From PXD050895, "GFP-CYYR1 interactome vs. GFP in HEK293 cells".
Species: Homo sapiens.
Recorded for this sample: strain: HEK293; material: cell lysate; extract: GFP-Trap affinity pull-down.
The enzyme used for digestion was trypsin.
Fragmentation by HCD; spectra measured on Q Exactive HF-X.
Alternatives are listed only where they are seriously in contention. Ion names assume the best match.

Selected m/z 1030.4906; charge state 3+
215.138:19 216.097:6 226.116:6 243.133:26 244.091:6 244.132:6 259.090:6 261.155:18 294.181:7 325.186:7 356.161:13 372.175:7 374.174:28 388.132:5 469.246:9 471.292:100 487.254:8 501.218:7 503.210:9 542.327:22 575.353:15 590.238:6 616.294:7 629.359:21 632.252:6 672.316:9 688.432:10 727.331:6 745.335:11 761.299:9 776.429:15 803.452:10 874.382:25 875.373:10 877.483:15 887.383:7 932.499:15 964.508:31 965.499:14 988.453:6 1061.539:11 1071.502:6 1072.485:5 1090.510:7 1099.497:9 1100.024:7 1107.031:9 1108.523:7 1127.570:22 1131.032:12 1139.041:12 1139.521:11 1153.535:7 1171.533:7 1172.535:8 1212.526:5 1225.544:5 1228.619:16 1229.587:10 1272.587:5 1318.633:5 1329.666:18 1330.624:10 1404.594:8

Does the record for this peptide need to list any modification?
No, there is none to report.

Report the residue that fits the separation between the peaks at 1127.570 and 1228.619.
A difference of 101.049 is observed; it matches threonine (T), residue mass 101.048.

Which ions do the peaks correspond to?
261.155 [y2], 471.292 [y4], 542.327 [y5], 629.359 [y6], 776.429 [y7], 877.483 [y8], 964.508 [y9], 1127.570 [y10], 1228.619 [y11], 1329.666 [y12], 1108.523 [y21++], 243.133 [b2], 374.174 [b3], 487.254 [b4], 616.294 [b5], 745.335 [b6], 874.382 [b7], 1171.533 [b10], 1272.587 [b11], 244.132 [y2-NH3], 1100.024 [y21-NH3++], 356.161 [b3-H2O], 469.246 [b4-H2O], 727.331 [b6-H2O], 1153.535 [b10-H2O], 215.138 [a2], 216.097 [internal SQ], 259.090 [internal EE], 325.186 [internal PLN], 372.175 [internal LEE], 388.132 [internal EEE], 501.218 [internal LEEE], 1172.535 [b10 isotope]

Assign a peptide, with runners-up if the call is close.
1. EIMLEEEPSITSGESQTTYSTFSAPLNK [99%]
Apparently also in the isolation window: LTPLPEDNSM[Oxidation]NVDQDGDPSDRMEVQEQEEDISSLIR (4+), giving 575.353 [y5], 688.432 [y6], 932.499 [y8], 1061.539 [y9]